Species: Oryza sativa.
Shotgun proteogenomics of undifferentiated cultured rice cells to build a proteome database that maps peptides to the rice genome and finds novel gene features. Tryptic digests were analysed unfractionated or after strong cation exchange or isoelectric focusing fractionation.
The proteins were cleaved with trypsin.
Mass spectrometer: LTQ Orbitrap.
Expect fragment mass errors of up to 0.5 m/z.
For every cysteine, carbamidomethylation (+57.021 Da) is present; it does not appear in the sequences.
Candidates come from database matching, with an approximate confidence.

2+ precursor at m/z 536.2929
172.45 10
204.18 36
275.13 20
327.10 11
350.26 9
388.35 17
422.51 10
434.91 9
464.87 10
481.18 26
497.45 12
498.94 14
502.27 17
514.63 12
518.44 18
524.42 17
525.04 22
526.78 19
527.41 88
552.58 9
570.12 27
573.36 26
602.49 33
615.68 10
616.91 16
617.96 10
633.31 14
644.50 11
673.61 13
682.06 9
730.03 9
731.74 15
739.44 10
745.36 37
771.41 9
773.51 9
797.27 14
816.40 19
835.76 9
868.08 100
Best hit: [Acetyl]-AAAATAANLAGK, 99%
Modifications: acetylation on the N-terminus
Molecular formula: C45H78N14O16
Calculated monoisotopic mass: 1070.5720 Da
Bonds covered: 8 of 11
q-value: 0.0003
Measured neutral mass: 1070.571 Da
Stretches of unproven order: A1-A3, G11-K12
Fragment annotation: [(527.41, "parent-H2O++"), (745.36, "y(8)"), (204.18, "y(2)"), (570.12, "b(7)"), (481.18, "b(6)-H2O"), (573.36, "y(6)"), (275.13, "y(3)"), (816.40, "y(9)"), (502.27, "y(5)"), (388.35, "y(4)"), (797.27, "b(9)"), (327.10, "b(4)"), (644.50, "y(7)")]